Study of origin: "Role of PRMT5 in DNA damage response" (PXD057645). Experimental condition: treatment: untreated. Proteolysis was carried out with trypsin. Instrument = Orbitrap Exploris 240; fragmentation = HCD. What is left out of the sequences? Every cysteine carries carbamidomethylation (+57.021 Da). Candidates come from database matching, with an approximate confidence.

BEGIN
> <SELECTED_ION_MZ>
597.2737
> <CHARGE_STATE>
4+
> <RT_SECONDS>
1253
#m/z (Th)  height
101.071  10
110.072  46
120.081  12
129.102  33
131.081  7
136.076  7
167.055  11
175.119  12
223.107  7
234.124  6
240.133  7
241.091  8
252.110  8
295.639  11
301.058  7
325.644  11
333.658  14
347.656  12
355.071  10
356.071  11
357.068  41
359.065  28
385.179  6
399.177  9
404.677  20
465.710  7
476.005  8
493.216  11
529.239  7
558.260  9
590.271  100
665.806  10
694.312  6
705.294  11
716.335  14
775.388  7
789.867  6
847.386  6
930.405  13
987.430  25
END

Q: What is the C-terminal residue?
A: Arginine [R].

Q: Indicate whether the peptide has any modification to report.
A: No, none to report.

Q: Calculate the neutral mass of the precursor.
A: First m/z − 1.00728, then × 4: 2385.066 Da.

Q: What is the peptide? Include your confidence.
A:
- GTHNFHNFTSQKGPQDPSACR, 99%

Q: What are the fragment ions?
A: 101.071 Q immonium, 110.072 H immonium, 120.081 F immonium, 131.081 a2, 175.119 y1, 252.110 internal HN, 295.639 y5^2, 347.656 b6^2, 399.177 internal HNF, 404.677 b7^2, 465.710 y8^2, 493.216 y4, 558.260 y10^2, 590.271 y5, 665.806 y12^2, 694.312 b6, 705.294 y6, 716.335 y13^2, 789.867 y14^2, 930.405 y8, 987.430 y9

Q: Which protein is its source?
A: Pseudouridylate synthase 1 homolog (PUS1, Q9Y606), residues 241 to 261.

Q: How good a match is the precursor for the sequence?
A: The calculated value is m/z 597.2740, and the resulting error is -0.5 ppm.

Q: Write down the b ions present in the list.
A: b6 and b7.